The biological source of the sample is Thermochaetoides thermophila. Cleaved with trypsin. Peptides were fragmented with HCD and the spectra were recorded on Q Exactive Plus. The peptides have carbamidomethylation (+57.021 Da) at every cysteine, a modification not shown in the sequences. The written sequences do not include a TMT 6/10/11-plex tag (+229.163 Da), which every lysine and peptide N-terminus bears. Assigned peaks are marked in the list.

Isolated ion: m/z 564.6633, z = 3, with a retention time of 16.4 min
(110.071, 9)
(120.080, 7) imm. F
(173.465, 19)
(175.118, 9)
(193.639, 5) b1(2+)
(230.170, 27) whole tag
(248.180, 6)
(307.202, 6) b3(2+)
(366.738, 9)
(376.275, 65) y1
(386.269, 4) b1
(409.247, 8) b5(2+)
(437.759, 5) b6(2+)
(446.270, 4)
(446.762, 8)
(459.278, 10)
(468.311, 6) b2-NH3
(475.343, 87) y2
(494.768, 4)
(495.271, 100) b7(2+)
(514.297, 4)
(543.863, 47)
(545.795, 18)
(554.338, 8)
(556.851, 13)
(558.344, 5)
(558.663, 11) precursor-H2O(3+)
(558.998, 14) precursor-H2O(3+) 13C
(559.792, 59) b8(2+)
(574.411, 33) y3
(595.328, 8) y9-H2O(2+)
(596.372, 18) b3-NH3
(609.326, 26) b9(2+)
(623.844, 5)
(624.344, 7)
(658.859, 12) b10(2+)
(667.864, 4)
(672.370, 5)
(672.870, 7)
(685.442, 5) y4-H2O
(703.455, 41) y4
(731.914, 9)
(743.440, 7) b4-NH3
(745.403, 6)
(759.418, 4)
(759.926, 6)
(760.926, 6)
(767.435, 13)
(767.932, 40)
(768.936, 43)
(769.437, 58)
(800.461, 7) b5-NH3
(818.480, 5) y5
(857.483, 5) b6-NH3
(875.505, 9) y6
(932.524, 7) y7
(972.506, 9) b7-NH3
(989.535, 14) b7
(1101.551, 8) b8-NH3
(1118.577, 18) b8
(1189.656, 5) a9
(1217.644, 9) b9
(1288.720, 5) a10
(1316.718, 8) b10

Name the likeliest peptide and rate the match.
RVQFGGDEVVK (99%)

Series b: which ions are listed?
b1, b3, b5, b6, b7, b8, b9 and b10.